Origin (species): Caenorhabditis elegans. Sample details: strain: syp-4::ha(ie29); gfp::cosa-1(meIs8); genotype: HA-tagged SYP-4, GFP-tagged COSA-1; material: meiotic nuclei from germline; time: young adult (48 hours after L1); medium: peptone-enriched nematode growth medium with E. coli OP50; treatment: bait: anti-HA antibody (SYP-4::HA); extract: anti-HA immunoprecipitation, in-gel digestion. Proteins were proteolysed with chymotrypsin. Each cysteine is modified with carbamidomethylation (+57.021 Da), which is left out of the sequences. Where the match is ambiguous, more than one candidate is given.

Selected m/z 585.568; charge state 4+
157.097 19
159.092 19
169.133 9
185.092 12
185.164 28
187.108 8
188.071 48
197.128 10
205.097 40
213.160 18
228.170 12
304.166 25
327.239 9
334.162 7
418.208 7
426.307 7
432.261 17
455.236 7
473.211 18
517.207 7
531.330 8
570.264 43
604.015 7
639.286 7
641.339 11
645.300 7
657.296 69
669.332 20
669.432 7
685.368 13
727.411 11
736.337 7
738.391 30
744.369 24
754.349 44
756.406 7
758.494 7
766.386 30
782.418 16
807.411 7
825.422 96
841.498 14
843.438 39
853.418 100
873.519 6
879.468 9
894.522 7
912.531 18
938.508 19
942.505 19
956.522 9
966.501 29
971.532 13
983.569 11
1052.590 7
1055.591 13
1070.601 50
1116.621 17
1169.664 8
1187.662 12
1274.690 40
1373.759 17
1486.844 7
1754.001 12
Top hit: SPSNRDPVIVSAGWDKVVKVW
How sure: 99%
Calculated monoisotopic mass: 2338.2434 Da; Cleavages seen: 14 of 20; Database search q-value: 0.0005; Protein: Small ribosomal subunit protein RACK1 (rack-1, Q21215); Protein positions: 163-183; Measured neutral mass: 2338.243 Da; Residues whose order the peaks leave open: S1-P2, S3-D6, G13-W14, K16-V17
Peaks accounted for:
157.097 19 a2
159.092 19 imm(W)
169.133 9 PV-CO internal
185.092 12 b2
185.164 28 VI-CO internal
187.108 8 VS internal
188.071 48 none
197.128 10 PV internal
205.097 40 y1
213.160 18 VI internal
228.170 12 KV internal
304.166 25 y2
327.239 9 KVV internal
334.162 7 none
418.208 7 b8-H2O^2+
426.307 7 VVKV internal
432.261 17 y3
455.236 7 PSNR internal
473.211 18 SNRD internal
517.207 7 none
531.330 8 y4
570.264 43 PSNRD internal
604.015 7 none
639.286 7 b6-H2O
641.339 11 none
645.300 7 none
657.296 69 b6
669.332 20 none
669.432 7 none
685.368 13 none
727.411 11 none
736.337 7 b7-H2O
738.391 30 none
744.369 24 none
754.349 44 b7
756.406 7 none
758.494 7 y6
766.386 30 none
782.418 16 none
807.411 7 none
825.422 96 a8
841.498 14 none
843.438 39 none
853.418 100 b8
873.519 6 y7
879.468 9 none
894.522 7 none
912.531 18 none
938.508 19 a9
942.505 19 none
956.522 9 none
966.501 29 b9
971.532 13 none
983.569 11 none
1052.590 7 none
1055.591 13 none
1070.601 50 none
1116.621 17 y9
1169.664 8 none
1187.662 12 y10
1274.690 40 y11
1373.759 17 y12
1486.844 7 y13
1754.001 12 none